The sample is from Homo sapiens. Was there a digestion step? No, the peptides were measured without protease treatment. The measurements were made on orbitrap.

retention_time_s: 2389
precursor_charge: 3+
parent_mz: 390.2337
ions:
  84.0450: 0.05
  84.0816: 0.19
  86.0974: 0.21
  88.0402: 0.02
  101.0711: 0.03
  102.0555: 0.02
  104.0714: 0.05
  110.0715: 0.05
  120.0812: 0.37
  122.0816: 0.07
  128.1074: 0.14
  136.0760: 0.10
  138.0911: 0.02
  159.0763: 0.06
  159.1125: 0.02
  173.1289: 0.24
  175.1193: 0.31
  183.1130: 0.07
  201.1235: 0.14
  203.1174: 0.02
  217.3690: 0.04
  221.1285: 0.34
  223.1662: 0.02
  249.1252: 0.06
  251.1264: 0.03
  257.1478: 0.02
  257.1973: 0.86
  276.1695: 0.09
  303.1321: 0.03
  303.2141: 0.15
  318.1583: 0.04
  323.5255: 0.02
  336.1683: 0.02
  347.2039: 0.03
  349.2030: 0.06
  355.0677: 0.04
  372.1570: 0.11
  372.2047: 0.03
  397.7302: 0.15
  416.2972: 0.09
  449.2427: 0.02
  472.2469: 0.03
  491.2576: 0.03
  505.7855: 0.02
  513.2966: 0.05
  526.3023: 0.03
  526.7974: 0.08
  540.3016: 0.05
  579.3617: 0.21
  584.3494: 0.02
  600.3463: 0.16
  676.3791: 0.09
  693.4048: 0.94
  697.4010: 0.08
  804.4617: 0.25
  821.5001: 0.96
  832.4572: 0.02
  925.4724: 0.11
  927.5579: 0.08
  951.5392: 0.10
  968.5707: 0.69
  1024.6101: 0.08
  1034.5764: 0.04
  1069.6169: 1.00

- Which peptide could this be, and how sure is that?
  VTFKNYIKR
How sure: 99%
Competing matches: none

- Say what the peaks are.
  [(175.1193, "y_1+"), (303.2141, "y_2+"), (416.2972, "y_3+"), (579.3617, "y_4+"), (693.4048, "y_5+"), (347.2039, "y_5++"), (821.5001, "y_6+"), (968.5707, "y_7+"), (323.5255, "y_7+++"), (1069.6169, "y_8+"), (201.1235, "b_2+"), (676.3791, "y_5-NH3+"), (951.5392, "y_7-NH3+"), (526.3023, "y_8-H2O++"), (526.7974, "y_8-NH3++"), (183.1130, "b_2-H2O+"), (173.1289, "a_2+"), (221.1285, "internal-TF-CO"), (249.1252, "internal-TF"), (276.1695, "internal-FK"), (84.0816, "imm(K-NH3)"), (86.0974, "imm(L/I)"), (120.0812, "imm(F)"), (136.0760, "imm(Y)")]